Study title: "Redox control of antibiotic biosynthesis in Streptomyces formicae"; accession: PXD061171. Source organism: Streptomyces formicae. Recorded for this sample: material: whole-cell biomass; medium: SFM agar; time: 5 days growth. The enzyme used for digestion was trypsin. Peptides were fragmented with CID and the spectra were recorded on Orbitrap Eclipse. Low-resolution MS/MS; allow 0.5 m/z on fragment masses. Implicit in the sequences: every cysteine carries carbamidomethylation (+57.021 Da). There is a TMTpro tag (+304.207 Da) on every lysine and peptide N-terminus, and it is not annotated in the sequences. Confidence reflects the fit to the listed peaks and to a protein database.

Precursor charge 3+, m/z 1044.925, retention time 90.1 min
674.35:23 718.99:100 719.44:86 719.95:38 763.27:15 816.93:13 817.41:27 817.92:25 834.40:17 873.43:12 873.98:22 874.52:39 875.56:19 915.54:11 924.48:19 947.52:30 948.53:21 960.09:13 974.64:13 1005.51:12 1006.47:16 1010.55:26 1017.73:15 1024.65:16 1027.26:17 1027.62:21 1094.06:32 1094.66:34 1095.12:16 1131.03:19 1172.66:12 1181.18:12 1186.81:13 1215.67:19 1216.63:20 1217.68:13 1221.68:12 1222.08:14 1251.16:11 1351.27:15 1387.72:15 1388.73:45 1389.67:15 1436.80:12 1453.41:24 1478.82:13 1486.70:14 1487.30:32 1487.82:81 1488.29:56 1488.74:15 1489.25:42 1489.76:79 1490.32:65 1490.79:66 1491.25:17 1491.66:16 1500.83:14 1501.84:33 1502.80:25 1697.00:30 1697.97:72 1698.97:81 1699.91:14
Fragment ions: 674.35 (y5); 874.52 (y7); 1215.67 (y10); 1387.72 (y12); 1500.83 (y13); 1697.00 (y15); 1094.06 (y17 2+); 763.27 (b4); 834.40 (b5); 947.52 (b6); 1436.80 (b8); 718.99 (b8 2+); 816.93 (b10 2+); 873.98 (b11 2+); 924.48 (b12 2+); 875.56 (y7 isotope); 948.53 (b6 isotope)
Ranking:
#1 EAEEAIGKPVLTANQVTVWEALR [0.90]
PTMs: only the fixed ones; Molecular formula: C128[13C]14H232N32[15N]4O42; Matched intensity: 25%; Bond coverage: 10 of 22; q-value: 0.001; Protein: Decarboxylase (KY5_2967c, A0A291Q925); Protein positions: 198-220; Taxon: Streptomyces formicae; Order not shown by the fragments: E1-E4, G7-K8, P9-V10, N14-V16, T17-V18, W19-R23